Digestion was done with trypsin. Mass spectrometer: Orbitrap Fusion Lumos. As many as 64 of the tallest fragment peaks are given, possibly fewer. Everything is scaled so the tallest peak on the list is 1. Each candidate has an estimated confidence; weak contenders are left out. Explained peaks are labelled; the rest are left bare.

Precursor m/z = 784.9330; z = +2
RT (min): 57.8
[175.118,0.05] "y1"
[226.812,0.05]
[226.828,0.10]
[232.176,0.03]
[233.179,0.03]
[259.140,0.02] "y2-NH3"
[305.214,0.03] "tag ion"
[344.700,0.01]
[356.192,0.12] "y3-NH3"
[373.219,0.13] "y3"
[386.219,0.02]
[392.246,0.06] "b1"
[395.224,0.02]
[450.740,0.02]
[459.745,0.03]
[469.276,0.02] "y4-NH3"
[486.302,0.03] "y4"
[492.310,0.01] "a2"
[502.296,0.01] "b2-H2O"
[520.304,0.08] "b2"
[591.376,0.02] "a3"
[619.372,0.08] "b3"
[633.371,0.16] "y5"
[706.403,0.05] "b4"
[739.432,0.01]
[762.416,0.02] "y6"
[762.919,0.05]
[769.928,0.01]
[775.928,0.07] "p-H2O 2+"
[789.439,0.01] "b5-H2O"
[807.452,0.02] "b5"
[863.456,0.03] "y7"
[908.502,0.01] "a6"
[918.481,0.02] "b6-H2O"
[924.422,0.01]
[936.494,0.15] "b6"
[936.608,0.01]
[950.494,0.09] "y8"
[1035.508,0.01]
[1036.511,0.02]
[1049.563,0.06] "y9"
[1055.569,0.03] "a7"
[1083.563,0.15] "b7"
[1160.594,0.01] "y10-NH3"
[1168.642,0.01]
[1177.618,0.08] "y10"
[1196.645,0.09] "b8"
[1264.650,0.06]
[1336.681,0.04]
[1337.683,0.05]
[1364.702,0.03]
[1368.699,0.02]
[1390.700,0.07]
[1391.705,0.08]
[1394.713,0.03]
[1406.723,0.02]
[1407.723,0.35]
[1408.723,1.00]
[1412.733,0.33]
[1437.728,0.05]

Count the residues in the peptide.
Residues: 11.

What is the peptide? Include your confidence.
[TMTpro]-SQVSTEFIPTR
Conf.: confident, 99%

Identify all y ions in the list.
y1, y3, y4, y5, y6, y7, y8, y9 and y10.

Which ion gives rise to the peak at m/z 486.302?
That peak, m/z 486.302, is y4: the last 4 residues (IPTR), charge 1+.

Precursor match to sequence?
Calculated m/z: 784.9338; error: -1.0 ppm.

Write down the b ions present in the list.
b1, b2, b3, b4, b5, b6, b7 and b8.